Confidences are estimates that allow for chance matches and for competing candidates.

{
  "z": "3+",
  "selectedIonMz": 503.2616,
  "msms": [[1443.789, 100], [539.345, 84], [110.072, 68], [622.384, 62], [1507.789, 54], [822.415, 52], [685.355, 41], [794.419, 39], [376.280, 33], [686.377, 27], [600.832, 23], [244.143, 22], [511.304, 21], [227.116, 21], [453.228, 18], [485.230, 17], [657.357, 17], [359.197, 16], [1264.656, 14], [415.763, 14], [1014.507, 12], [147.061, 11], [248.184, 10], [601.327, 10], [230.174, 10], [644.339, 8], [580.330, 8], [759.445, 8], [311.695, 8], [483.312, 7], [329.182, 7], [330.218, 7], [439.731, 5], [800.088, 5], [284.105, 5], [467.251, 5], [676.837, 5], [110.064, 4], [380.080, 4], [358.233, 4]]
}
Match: SRPGLC[Propionamide]HM[Oxidation]YK[TMT6plex] (prob. 0.99)
Modified residues: propionamide on C6, oxidation on M8 and a TMT 6/10/11-plex tag on K10
Molecular formula: C62[13C]4H107N18[15N]O17S2
Mass error: -0.6 ppm
Matched intensity: 67%
Backbone bonds with an ion: 6 of 9
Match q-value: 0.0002
Protein: Isoform 4 of Myelin basic protein (Mbp, P04370-4)
Protein positions: 74-83
Order not shown by the fragments: S1-R2, P3-L5
Marked peaks:
mz,ion
110.072,imm(H)
227.116,b2-NH3
230.174,tag ion
244.143,b2
376.280,y1
483.312,a5
485.230,b8++
511.304,b5
539.345,y2
622.384,y3-CH4SO
657.357,a6
685.355,b6
686.377,y3
759.445,y4-CH4SO
794.419,a7
822.415,b7
1264.656,y8
1507.789,precursor

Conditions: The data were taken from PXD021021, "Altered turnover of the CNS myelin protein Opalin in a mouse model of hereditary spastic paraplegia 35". Derived from Mus musculus. Sample conditions: material: brain myelin; mixed conditions: wild type and FA2H knockout at 6, 13 and 17 months. The digestion used trypsin. Instrument: LTQ Orbitrap Velos. Peaks come from MaxQuant's processed lists, in which most multiply charged fragments are given as 1+.